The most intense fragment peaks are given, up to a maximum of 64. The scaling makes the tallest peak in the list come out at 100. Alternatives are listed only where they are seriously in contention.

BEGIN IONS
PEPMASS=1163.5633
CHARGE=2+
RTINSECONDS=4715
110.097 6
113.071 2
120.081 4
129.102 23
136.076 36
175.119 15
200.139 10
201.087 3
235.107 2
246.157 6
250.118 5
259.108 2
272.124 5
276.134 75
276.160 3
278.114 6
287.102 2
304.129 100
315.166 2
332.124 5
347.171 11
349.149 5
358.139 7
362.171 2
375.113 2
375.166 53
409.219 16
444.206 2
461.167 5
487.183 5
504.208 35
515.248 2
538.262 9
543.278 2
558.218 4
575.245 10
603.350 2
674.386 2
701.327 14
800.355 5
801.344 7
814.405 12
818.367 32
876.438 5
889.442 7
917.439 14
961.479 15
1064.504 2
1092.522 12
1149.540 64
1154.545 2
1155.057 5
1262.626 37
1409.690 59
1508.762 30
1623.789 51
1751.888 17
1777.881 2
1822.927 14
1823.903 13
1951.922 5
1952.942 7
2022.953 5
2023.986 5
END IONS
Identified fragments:
| m/z | ion |
|---|---|
| 113.07 | a1 |
| 120.08 | F immonium |
| 136.08 | Y immonium |
| 175.12 | y1 |
| 200.14 | internal AK |
| 201.09 | internal AE |
| 235.11 | internal YA |
| 246.16 | y2 |
| 272.12 | internal AEA |
| 276.13 | a2 |
| 287.10 | b2-NH3 |
| 304.13 | b2 |
| 315.17 | internal AKD |
| 347.17 | a3 |
| 358.14 | b3-NH3 |
| 362.17 | internal DVF |
| 375.17 | b3 |
| 409.22 | y3 |
| 444.21 | internal EAKD |
| 487.18 | b4-NH3 |
| 504.21 | b4 |
| 538.26 | y4 |
| 558.22 | b5-NH3 |
| 575.25 | b5 |
| 701.33 | y5 |
| 800.36 | b7-H2O |
| 801.34 | b7-NH3 |
| 814.41 | y6 |
| 818.37 | b7 |
| 876.44 | y14²⁺ |
| 889.44 | a8 |
| 917.44 | b8 |
| 961.48 | y7 |
| 1064.50 | b9 |
| 1092.52 | y8 |
| 1149.54 | y9 |
| 1154.55 | precursor-H2O²⁺ |
| 1155.06 | precursor-NH3²⁺ |
| 1262.63 | y10 |
| 1409.69 | y11 |
| 1508.76 | y12 |
| 1623.79 | y13 |
| 1751.89 | y14 |
| 1822.93 | y15 |
Best candidate: [+26.0157]-NYAEAKDVFLGMFLYEYAR, 0.85
PTMs: an acetaldehyde adduct on the N-terminus; Calculated monoisotopic mass: 2325.1140 Da; Error: -0.8 ppm; Explained intensity: 88%; Cleavages seen: 17 of 18; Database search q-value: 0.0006; Observed mass: 2325.112 Da; Order not shown by the fragments: N1-Y2

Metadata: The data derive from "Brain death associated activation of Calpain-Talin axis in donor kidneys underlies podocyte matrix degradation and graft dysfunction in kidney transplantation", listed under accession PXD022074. Biological source: Homo sapiens. Sample conditions: run type: fraction series; material: kidney cortex biopsy, pooled; fraction: gel slice 11. Proteins were subjected to digestion with trypsin. Source instrument: Q Exactive HF.